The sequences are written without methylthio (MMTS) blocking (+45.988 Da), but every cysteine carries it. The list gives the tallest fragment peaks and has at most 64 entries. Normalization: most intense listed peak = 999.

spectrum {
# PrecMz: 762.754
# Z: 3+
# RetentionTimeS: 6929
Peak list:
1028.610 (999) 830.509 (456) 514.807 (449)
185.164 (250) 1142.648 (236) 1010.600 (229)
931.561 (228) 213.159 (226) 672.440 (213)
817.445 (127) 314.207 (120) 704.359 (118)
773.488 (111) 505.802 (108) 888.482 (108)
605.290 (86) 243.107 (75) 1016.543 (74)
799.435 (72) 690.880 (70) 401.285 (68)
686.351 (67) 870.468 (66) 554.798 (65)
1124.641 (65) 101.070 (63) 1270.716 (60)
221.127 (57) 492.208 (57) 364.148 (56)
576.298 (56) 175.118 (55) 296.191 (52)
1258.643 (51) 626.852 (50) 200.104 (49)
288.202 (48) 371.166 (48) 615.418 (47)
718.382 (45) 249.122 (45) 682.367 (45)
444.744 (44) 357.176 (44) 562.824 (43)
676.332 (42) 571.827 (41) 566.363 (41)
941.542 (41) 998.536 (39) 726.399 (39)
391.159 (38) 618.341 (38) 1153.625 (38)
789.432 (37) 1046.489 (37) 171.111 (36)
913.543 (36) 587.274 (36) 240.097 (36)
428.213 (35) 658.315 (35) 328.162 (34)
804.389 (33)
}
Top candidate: VLTFDQLAQQNPTGTGTILLR
Confidence in the match: almost certain
Modified residues: none
Elemental formula: C101H168N28O32
Theoretical neutral mass: 2285.2379 Da
Bonds covered: 17 of 20
Fragment annotation:
| m/z | ion |
|---|---|
| 175.118 | y1 |
| 288.202 | y2 |
| 401.285 | y3 |
| 615.418 | y5 |
| 672.440 | y6 |
| 773.488 | y7 |
| 830.509 | y8 |
| 931.561 | y9 |
| 1028.610 | y10 |
| 514.807 | y10++ |
| 1142.648 | y11 |
| 571.827 | y11++ |
| 1270.716 | y12 |
| 213.159 | b2 |
| 314.207 | b3 |
| 576.298 | b5 |
| 704.359 | b6 |
| 817.445 | b7 |
| 888.482 | b8 |
| 1016.543 | b9 |
| 1258.643 | b11 |
| 913.543 | y9-H2O |
| 1010.600 | y10-H2O |
| 505.802 | y10-H2O++ |
| 1124.641 | y11-H2O |
| 562.824 | y11-H2O++ |
| 626.852 | y12-H2O++ |
| 690.880 | y13-H2O++ |
| 726.399 | y14-H2O++ |
| 296.191 | b3-H2O |
| 686.351 | b6-H2O |
| 799.435 | b7-H2O |
| 870.468 | b8-H2O |
| 998.536 | b9-H2O |
| 185.164 | a2 |
| 200.104 | internal AQ |
| 221.127 | internal TF-CO |
| 243.107 | internal QN |
| 249.122 | internal TF |
| 328.162 | internal AQQ |
| 357.176 | internal DQL |
| 364.148 | internal TFD |
| 371.166 | internal QQN |
| 391.159 | internal FDQ |
| 428.213 | internal DQLA |
| 492.208 | internal TFDQ |
| 101.070 | imm. Q |

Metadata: The sample was sourced from Paramecium triaurelia. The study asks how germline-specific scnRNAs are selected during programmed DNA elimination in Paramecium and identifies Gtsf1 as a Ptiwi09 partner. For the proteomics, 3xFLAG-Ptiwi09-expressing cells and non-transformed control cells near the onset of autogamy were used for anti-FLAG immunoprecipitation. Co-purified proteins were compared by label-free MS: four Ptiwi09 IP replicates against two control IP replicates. The sample: strain: 51; material: whole cells; time: about 1.5 h before onset of autogamy; extract: anti-FLAG immunoprecipitation. Digestion protease: trypsin. Analysis was carried out on LTQ Orbitrap Elite.